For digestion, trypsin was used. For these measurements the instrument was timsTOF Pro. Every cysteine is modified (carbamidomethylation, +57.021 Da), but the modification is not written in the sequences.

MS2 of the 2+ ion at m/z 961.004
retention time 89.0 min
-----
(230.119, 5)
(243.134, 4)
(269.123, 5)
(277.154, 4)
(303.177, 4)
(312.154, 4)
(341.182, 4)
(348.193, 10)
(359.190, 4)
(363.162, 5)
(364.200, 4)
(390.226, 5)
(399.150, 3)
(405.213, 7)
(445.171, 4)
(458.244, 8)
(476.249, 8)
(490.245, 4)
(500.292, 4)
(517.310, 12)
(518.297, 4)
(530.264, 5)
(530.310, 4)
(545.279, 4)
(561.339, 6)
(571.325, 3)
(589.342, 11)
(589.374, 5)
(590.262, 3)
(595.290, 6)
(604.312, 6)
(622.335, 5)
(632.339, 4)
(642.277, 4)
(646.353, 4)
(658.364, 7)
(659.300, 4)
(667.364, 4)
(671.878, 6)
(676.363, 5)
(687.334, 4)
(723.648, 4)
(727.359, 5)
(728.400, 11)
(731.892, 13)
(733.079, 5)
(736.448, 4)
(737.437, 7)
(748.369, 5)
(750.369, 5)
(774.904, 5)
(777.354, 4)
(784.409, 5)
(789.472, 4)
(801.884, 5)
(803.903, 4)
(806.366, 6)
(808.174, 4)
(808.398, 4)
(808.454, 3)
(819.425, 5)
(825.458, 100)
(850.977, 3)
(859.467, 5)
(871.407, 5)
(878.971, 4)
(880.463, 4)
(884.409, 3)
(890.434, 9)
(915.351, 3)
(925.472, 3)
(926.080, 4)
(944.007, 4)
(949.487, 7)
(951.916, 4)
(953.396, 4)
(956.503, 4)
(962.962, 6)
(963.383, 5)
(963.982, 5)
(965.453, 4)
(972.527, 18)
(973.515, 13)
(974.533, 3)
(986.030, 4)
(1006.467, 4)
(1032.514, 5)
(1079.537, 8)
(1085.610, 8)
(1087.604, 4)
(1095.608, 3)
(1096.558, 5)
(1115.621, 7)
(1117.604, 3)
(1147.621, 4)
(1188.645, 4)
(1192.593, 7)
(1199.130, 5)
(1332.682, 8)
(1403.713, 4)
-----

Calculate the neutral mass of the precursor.
The value is 1919.993 Da, the product of (m/z − 1.00728) and 2.

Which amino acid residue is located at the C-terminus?
The residue is arginine (R).

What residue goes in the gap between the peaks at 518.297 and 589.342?
The step is 71.045; alanine (A) has residue mass 71.037 and matches it.

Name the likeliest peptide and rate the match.
GFISLASCLFPPNTIGAR
Probability correct: 0.99

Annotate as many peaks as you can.
303.177: y3
517.310: y5
728.400: y7
825.458: y8
972.527: y9
1085.610: y10
1332.682: y12
1403.713: y13
405.213: b4
518.297: b5
589.342: b6
676.363: b7
949.487: b9
1096.558: b10
500.292: b5-H2O
571.325: b6-H2O
561.339: a6
348.193: internal FIS

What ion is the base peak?
m/z: 825.458 | Ion: y8 | Description: the last 8 residues (PPNTIGAR), charge 1+

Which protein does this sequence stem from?
Uncharacterized protein (IZO911_LOCUS24295, A0A814QRA5, Adineta steineri), residues 443 to 460; the same sequence is also encoded elsewhere (other genes: 6).

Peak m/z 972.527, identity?
m/z 972.527 represents y9, namely the last 9 residues (FPPNTIGAR), charge 1+.

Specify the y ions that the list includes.
y3, y5, y7, y8, y9, y10, y12 and y13.